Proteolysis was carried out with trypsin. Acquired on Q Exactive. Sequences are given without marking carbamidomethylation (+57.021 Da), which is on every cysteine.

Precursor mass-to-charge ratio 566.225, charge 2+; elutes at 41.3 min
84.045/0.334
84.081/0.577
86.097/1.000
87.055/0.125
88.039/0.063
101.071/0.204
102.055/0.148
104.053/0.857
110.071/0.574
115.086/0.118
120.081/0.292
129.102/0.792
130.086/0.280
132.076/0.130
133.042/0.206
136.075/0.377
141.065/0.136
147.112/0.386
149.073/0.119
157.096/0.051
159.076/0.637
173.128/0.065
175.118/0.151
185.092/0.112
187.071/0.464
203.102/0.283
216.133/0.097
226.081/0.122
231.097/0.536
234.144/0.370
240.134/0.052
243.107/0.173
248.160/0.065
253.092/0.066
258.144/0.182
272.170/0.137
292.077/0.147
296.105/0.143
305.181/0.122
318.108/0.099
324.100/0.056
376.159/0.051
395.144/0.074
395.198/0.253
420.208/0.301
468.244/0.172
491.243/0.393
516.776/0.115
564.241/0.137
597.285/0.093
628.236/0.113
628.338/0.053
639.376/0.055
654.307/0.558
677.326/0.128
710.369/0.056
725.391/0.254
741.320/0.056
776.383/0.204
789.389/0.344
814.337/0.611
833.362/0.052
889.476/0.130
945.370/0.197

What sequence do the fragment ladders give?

Neutral precursor mass: 1130.435 Da, from m/z 566.225 at charge 2+.

The y series goes from the C-terminus, and its starting value is water plus a proton (19.018):
y1 147.112: +128.094 = K
y2 234.144: +87.032 = S
y 420.208: +186.064 = a gap that may be W, or A + D, or E + G (this step gives no order)
y 491.243: +71.035 = A
y 654.307: +163.064 = Y
y 814.337: +160.030 = C(+57.02)
y 945.370: +131.033 = M
Remainder from the last y ion to MH+: 186.07 = a gap that may be W, or A + D, or E + G (this step gives no order)

Beginning at a proton (1.007), read the b ions from the N-terminus:
b 187.071: +186.064 = a gap that may be W, or A + D, or E + G (this step gives no order)
b 318.108: +131.037 = M

Combined: [gap 186.064]MCYA[gap 186.064]SK. These steps give only the mass of each gap.

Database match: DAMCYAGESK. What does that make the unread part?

Gap 186.064 -> DA (186.064)
Gap 186.064 -> GE (186.064)
The peptide's calculated mass is 1130.437 Da.

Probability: 0.99
Assignments: y1 147.112; y2 234.144; y4 420.208; y5 491.243; y6 654.307; y7 814.337; y8 945.370; b2 187.071; b3 318.108; y1-H2O 129.102; y1-NH3 130.086; y2-H2O 216.133; a1 88.039; a2 159.076; immonium E-H2O 84.045; immonium K-NH3 84.081; immonium E 102.055; immonium M 104.053; immonium C(cam) 133.042; immonium Y 136.075